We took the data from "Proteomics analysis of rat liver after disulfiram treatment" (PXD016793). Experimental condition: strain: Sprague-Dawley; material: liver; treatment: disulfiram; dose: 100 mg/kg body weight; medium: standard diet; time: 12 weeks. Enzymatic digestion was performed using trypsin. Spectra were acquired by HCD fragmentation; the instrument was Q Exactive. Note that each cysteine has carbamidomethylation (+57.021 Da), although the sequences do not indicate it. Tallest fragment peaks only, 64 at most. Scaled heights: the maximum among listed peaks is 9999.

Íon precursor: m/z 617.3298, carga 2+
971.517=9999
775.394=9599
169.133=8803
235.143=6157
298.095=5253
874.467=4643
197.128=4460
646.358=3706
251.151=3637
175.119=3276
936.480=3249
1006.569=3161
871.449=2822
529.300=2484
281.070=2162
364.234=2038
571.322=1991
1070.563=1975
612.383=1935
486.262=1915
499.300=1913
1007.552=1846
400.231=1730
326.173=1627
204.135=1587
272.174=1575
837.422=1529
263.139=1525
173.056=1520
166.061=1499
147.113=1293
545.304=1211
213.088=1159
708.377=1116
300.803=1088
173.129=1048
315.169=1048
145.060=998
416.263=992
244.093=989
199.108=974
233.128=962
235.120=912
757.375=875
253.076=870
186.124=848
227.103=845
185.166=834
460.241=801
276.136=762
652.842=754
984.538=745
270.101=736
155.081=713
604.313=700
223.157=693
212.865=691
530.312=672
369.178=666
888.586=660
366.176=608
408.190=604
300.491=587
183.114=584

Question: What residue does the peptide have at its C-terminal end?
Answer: The residue is arginine (R).

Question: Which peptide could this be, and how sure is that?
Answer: VYPVETELQR (confidence 0.99)

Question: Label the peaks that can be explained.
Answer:
y(1): 175.119
a(2): 235.143
b(2): 263.139
y(5)-17(2+): 315.169
PVE internal: 326.173
y(3): 416.263
y(8)(2+): 486.262
y(4): 545.304
y(5): 646.358
y(6)-18: 757.375
y(6): 775.394
y(7): 874.467
y(8): 971.517
Probably co-isolated: GDQENVHPDVM[+15.9949]LVQPR, charge 3, m/z 617.30; its peaks: b(2) 173.056, y(2) 272.174, y(3) 400.231, y(4) 499.300, y(5) 612.383, y(9) 1070.563